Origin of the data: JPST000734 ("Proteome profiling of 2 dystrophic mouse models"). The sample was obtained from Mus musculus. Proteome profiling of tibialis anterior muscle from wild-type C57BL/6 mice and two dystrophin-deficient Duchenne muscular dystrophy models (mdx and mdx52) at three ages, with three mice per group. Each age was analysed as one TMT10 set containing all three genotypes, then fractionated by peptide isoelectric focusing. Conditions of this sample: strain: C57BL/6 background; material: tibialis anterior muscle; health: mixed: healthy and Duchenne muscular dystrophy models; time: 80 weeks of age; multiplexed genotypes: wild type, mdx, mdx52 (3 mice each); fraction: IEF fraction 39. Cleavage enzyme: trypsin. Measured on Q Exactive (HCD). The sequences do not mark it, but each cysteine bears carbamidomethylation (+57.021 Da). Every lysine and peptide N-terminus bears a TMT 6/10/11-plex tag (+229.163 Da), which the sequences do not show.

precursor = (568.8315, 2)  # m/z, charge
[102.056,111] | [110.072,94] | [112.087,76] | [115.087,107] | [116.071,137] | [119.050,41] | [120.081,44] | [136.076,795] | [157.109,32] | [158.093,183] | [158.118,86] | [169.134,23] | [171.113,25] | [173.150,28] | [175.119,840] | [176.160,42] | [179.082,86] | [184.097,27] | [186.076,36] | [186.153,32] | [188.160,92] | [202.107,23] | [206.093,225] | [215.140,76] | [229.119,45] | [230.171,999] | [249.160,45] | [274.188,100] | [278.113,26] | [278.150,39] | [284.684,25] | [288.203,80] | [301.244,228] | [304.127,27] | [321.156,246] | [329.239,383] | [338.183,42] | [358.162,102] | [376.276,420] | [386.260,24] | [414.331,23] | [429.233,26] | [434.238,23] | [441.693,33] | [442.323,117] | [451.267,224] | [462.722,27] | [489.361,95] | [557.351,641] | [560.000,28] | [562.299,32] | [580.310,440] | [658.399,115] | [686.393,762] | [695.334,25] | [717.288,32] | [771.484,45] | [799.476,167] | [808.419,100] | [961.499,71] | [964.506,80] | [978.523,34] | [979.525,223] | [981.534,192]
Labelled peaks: y1+ +R = 175.119; y2+ +Y = 338.183; y3+ +I = 451.267; y4+ +E = 580.310; y5+ +D = 695.334; y6+ +I = 808.419; b1+ +V = 329.239; b2+ +I = 442.323; b3+ +D = 557.351; b4+ +E = 686.393; b5+ +I = 799.476; y1-H2O+ = 157.109; y1-NH3+ = 158.093; y2-NH3+ = 321.156; y3-NH3+ = 434.238; y4-H2O+ = 562.299; a1+ = 301.244; a2+ = 414.331; a4+ = 658.399; a5+ = 771.484; internal ID = 229.119; internal IDE = 358.162; Imm-E = 102.056; Imm-R-NH3 = 112.087; Imm-Y = 136.076; whole tag = 230.171
Best candidate: VIDEIYR
Match confidence: 0.50
Next best: VLDELYR - 0.50
The sequence fits with Ile and with Leu.
Observed mass: 1135.648 Da